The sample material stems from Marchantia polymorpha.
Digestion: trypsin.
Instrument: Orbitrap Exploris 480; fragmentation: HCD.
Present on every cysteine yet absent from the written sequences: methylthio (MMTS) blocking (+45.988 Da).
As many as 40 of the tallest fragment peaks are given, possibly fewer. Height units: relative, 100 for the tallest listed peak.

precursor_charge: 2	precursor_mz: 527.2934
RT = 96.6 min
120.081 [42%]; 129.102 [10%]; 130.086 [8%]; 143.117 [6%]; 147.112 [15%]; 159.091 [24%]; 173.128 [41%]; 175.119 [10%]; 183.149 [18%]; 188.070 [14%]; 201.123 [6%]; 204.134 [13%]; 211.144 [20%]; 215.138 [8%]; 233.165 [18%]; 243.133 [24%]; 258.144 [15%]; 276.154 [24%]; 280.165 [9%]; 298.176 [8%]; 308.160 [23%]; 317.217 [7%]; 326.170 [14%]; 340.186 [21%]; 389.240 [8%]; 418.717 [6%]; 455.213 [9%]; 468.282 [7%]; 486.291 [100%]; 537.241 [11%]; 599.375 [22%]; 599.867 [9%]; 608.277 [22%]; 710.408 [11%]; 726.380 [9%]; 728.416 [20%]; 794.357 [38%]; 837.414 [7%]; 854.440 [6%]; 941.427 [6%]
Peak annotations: y1 +K = 147.112; y2 +E = 276.154; y3 +L = 389.240; y4 +P = 486.291; y5 +I = 599.375; y6 +E = 728.416; b3 +(pyro)-QTI = 326.170; b4 +E = 455.213; y1-H2O = 129.102; y1-NH3 = 130.086; y2-H2O = 258.144; y4-H2O = 468.282; y6-H2O = 710.408; b3-H2O = 308.160; a3 = 298.176; int. IP-CO = 183.149; int. IP = 211.144; int. TI = 215.138; int. IE = 243.133; int. EIP = 340.186
Peptide call: (pyro)-QTIEIPLEK
Conf.: 0.99
Close rivals: -
Chemical formula: C48H80N10O16; Calculated mass: 1052.5754 Da; Precursor error: -3.0 ppm; Cleavages seen: 6 of 8; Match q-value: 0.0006; Source protein: CRAL-TRIO domain-containing protein (AXG93_725s1190, A0A176WE05); Organism: Marchantia polymorpha; Precursor neutral mass: 1052.572 Da; Residues whose order the peaks leave open: Q1-I3